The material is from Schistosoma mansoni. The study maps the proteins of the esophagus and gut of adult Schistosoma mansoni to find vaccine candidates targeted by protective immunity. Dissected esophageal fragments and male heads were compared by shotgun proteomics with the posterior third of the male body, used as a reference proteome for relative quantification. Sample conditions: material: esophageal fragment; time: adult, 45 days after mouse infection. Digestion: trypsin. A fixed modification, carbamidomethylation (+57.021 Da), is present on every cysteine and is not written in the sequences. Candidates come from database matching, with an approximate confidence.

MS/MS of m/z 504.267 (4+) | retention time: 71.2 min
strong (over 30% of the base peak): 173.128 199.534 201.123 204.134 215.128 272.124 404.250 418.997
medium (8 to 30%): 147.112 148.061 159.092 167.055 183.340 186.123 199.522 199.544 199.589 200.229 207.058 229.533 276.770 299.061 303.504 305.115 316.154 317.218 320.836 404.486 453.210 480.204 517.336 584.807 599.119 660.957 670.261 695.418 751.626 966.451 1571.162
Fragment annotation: [(147.112, "y1"), (186.123, "y2-H2O"), (204.134, "y2"), (272.124, "b3"), (317.218, "y3"), (404.250, "y4"), (517.336, "y5")]
Rank 1: DGVIDKHDLEDIFISLGK [fairly confident]
Monoisotopic mass: 2013.0419 Da
Bonds covered: 6 of 17
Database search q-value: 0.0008
Protein match: Myosin regulatory light chain ef-hand protein (A0A5K4FCT1)
Location: 45-62
Observed mass: 2013.039 Da
Residues whose order the peaks leave open: D1-V3, I4-F13